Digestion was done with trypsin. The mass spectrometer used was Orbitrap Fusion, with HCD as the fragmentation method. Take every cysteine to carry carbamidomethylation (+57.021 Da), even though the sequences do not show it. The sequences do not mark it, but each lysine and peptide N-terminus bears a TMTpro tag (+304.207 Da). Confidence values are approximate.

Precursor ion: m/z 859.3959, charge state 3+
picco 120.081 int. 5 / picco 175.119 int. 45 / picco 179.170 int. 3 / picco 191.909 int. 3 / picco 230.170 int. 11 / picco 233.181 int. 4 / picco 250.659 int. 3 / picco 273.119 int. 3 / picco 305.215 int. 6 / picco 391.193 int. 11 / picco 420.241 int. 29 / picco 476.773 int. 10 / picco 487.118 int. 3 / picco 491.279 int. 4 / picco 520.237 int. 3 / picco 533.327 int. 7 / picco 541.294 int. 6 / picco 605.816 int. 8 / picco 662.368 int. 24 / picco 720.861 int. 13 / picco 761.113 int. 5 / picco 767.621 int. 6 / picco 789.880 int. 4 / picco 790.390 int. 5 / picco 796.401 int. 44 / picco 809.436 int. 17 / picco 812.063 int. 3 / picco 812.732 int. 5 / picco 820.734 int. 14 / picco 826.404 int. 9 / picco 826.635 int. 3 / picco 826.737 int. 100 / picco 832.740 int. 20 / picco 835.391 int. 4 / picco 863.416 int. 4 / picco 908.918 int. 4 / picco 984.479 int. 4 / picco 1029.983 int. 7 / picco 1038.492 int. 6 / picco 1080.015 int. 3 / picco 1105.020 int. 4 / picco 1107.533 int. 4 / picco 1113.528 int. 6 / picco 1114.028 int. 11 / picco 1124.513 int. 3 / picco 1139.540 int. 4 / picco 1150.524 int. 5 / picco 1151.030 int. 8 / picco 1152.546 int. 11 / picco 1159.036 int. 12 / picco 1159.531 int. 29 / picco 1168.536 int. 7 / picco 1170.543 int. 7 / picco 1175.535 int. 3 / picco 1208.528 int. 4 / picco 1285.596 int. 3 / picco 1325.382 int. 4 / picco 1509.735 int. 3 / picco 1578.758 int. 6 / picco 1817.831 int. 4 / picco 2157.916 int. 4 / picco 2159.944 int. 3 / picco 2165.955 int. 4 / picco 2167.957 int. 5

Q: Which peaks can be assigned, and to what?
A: y1 +R 175.12, y3 +TD 391.19, y4 +E 520.24, y5(2+) +K 476.77, y6(2+) +E 541.29, y7(2+) +E 605.82, y9(2+) +TE 720.86, b1 +D 420.24, b2 +L 533.33, b3 +E 662.37, b4 +F 809.44, y2-17 273.12, y10-98 1509.74, y11-98(2+) 835.39, y12-98(2+) 908.92, y14-98(2+) 1029.98, b6-98 1038.49, b7-98 1139.54, b12-18 2167.96, b14-98(2+) 1152.55, precursor-98(3+) 826.74, F immonium 120.08, cleaved tag 305.22

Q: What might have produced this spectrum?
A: DLEFCS[+79.9663]TEEEKETDR
Estimated probability: 98%
Next best: none close